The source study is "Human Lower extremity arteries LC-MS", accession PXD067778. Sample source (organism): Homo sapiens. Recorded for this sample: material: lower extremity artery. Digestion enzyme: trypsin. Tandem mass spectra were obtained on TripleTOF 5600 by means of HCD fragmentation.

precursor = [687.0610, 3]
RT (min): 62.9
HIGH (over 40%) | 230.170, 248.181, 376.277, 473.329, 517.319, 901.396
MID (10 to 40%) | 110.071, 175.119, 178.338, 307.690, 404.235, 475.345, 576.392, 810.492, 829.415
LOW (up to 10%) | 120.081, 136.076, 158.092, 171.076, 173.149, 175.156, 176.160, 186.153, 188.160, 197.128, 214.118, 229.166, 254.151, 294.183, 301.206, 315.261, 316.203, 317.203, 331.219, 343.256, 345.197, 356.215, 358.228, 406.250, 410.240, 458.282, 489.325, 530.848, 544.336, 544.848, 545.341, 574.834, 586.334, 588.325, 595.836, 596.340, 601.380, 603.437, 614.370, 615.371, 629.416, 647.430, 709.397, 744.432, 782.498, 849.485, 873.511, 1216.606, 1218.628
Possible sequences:
- (tmt)-SSLPPVLGTESDATVK(tmt) - 99%
PTMs: a TMT 6/10/11-plex tag on the N-terminus and a TMT 6/10/11-plex tag on K16
Formula: C85[13C]8H157N19[15N]2O30
Matched intensity: 45%
Bond coverage: 10 of 15
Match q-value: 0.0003
Neutral mass: 2058.161 Da
What each peak is: whole tag at 230.170, int(PPV) at 294.183, b1+ at 317.203, y1+ at 376.277, b2+ at 404.235, y2+ at 475.345, a3+ at 489.325, b3+ at 517.319, y3+ at 576.392, b4+ at 614.370, y4-H2O+ at 629.416, y4+ at 647.430, a6+ at 782.498, b6+ at 810.492, y6+ at 849.485